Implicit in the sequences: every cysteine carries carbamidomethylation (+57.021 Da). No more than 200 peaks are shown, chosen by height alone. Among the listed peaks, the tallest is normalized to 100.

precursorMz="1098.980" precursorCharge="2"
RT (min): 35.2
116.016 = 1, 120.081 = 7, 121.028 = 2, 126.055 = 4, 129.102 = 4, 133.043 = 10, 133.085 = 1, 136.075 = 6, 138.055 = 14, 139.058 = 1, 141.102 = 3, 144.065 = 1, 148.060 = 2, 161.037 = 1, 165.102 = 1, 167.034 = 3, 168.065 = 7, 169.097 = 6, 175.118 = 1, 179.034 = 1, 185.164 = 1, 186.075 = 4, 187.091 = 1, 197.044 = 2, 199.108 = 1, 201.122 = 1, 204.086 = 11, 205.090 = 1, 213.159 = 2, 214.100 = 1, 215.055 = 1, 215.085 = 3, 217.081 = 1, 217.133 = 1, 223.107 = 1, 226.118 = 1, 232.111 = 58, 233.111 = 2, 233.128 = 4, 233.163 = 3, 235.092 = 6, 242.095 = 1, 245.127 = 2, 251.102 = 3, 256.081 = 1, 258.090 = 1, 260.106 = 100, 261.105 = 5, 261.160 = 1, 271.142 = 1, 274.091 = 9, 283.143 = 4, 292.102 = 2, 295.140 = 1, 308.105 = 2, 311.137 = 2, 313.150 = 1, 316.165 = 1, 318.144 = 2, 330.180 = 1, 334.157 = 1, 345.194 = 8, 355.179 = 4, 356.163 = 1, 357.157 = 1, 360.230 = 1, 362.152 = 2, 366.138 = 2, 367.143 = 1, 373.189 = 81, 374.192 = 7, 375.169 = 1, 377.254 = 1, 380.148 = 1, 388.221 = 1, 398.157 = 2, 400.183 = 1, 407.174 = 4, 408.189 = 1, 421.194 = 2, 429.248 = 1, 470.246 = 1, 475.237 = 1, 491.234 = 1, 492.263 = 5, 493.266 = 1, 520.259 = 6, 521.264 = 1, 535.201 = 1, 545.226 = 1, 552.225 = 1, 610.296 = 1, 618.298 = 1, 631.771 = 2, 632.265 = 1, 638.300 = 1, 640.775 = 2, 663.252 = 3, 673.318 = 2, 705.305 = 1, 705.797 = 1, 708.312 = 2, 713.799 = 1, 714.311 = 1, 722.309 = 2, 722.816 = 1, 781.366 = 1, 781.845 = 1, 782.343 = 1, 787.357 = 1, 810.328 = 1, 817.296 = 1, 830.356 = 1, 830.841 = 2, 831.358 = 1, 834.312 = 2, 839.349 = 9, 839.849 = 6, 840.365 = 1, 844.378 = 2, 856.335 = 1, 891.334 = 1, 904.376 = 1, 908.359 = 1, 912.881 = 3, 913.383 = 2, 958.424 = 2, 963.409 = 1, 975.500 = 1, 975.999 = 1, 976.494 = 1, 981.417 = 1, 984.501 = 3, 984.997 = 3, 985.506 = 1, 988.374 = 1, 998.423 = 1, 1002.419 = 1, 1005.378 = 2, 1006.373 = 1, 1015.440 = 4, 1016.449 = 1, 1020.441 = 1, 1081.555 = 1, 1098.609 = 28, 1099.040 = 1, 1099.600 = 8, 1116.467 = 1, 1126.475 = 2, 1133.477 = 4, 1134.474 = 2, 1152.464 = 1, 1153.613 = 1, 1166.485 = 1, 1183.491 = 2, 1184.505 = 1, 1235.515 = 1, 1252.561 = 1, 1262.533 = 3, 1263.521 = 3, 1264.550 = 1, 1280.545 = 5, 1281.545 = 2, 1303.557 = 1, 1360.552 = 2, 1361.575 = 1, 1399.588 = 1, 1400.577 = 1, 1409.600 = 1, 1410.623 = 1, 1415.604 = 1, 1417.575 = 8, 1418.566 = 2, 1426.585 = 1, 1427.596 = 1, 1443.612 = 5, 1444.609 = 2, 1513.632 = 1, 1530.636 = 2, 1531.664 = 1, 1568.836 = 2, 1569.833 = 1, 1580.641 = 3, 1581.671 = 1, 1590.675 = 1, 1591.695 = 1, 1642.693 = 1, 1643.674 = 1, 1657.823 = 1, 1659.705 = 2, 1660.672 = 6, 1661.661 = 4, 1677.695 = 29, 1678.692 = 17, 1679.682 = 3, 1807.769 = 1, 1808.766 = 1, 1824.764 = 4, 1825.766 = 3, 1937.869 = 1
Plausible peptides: {"CVLFPYGGCQGNGNKFYSE": 0.99}
Calculated mass: 2195.9405 Da | Matched intensity: 63% | Source protein: Protein AMBP (AMBP, P02760) | Position in protein: 312-330 | Protein's organism: Homo sapiens | Measured neutral mass: 2195.945 Da
Assignments: [(260.106, "b2"), (373.189, "b3"), (232.111, "a2"), (1677.695, "y15"), (1678.692, "y15 iso1"), (133.043, "a1"), (839.349, "y15(2+)"), (345.194, "a3"), (1417.575, "y13"), (120.081, "imm(F)"), (374.192, "b3 iso1"), (235.092, "y2"), (839.849, "y15(2+) iso1"), (1660.672, "y15-NH3"), (520.259, "b4"), (136.075, "imm(Y)"), (492.263, "a4"), (1824.764, "y16"), (1015.440, "y9"), (355.179, "b3-H2O"), (283.143, "internal FY-CO"), (1661.661, "y15-NH3 iso1"), (912.881, "y16(2+)"), (1580.641, "y14"), (1825.766, "y16 iso1"), (233.163, "internal LF-CO"), (663.252, "internal PYGGCQ"), (251.102, "internal YS"), (1679.682, "y15 iso2"), (844.378, "y7"), (213.159, "internal VL"), (1418.566, "y13 iso1"), (673.318, "y5"), (1360.552, "y12"), (830.841, "y15-NH3(2+)"), (245.127, "internal FP"), (398.157, "y3"), (1126.475, "y10-NH3"), (913.383, "y16(2+) iso1"), (311.137, "internal FY"), (318.144, "internal PYG"), (148.060, "y1"), (958.424, "y8"), (360.230, "internal VLF"), (261.160, "internal LF"), (217.081, "y2-H2O"), (545.226, "y4"), (217.133, "internal FP-CO"), (408.189, "internal FPY"), (185.164, "internal VL-CO"), (521.264, "b4 iso1"), (1016.449, "y9 iso1"), (223.107, "internal YS-CO"), (242.095, "b2-H2O"), (375.169, "internal PYGG"), (998.423, "y9-NH3"), (493.266, "a4 iso1"), (904.376, "y16-NH3(2+)"), (787.357, "y6"), (380.148, "y3-H2O")]

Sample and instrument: Sample origin: Homo sapiens. The sample: material: urine; clinical group: healthy; extract: protein fraction (ultrafiltration retentate, digested); fraction: fraction 3-5; method: LC-MS/MS, Q Exactive. For these spectra the fragmentation method was HCD.